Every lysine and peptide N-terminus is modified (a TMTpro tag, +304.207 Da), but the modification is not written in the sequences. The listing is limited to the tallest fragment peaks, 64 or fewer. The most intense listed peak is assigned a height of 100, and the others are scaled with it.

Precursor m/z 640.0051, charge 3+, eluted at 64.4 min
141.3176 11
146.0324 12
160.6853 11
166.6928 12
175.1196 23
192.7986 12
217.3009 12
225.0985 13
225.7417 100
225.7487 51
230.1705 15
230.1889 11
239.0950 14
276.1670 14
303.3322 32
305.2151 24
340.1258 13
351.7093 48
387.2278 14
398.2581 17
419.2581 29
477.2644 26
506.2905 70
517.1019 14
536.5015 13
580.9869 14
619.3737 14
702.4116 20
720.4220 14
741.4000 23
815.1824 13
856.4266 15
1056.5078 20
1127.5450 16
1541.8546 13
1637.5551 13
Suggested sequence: NSLTAAAEDSHIQTR (confident)
Modified residues: only the fixed ones | Chemical formula: C73[13C]7H133N23[15N]2O29 | Calculated monoisotopic mass: 1916.9877 Da | Backbone bonds with an ion: 10 of 14 | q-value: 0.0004 | Residues whose order the peaks leave open: A7-E8, S10-Q13
Annotated peaks:
* 506.2905 = b2
* 419.2581 = b1
* 305.2151 = intact tag
* 175.1196 = y1
* 741.4000 = y6
* 702.4116 = b4-H2O
* 1056.5078 = y9
* 1127.5450 = y10
* 856.4266 = y7
* 720.4220 = b4
* 619.3737 = b3
* 276.1670 = y2
* 340.1258 = internal-DSH

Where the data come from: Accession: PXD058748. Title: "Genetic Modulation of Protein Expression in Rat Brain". Organism of origin: Rattus norvegicus. Sample details: material: whole brain. The digest was prepared with trypsin. Instrument: Orbitrap Fusion (fragmentation by HCD).